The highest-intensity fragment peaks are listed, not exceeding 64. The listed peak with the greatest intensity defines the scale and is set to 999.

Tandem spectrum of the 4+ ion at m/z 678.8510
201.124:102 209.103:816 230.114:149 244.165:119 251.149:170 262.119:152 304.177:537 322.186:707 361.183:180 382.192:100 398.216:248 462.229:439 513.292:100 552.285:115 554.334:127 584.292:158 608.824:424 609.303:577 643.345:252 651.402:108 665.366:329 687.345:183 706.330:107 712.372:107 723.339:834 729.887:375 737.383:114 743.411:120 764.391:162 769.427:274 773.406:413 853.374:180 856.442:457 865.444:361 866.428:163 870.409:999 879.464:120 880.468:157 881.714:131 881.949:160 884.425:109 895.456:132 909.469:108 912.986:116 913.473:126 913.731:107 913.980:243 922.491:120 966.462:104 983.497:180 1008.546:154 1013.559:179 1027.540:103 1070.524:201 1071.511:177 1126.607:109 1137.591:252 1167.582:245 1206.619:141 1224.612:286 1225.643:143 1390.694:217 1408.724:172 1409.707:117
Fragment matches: 361.183 y3 +ADR; 462.229 y4 +T; 609.303 y5 +F; 723.339 y6 +N; 870.409 y7 +F; 983.497 y8 +I; 1070.524 y9 +S; 1167.582 y10 +P; 584.292 y10²⁺; 209.103 b2 +HA; 322.186 b3 +I; 552.285 b11²⁺; 608.824 b12²⁺ +L; 665.366 b13²⁺ +L; 729.887 b14²⁺ +E; 773.406 b15²⁺ +S; 865.444 b17²⁺ +PS; 853.374 y7-NH3; 966.462 y8-NH3; 304.177 b3-H2O; 764.391 b15-H2O²⁺; 856.442 b17-H2O²⁺; 912.986 b18-H2O²⁺; 913.473 b18-NH3²⁺; 201.124 internal-SI; 262.119 internal-FN; 913.980 b18-NH3²⁺ isotope
Top hit: HAIPSTERGPGLLESPSIFNFTADR, probability 0.99
Chemical formula: C120H186N34O38; Calculated monoisotopic mass: 2711.3667 Da; Bond coverage: 14 of 24; Taxon: Mus musculus; Measured neutral mass: 2711.375 Da

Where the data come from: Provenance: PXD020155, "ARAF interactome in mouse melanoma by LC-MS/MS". The biological source of the sample is Mus musculus. Sample conditions: strain: NRAS-mutated mouse melanoma cells; material: cultured melanoma cells; medium: HAM F-12 with 10% fetal bovine serum; extract: anti-ARAF immunoprecipitation, on-bead tryptic digest. Proteolysis was carried out with trypsin. Instrument: Q Exactive HF-X; fragmentation: HCD.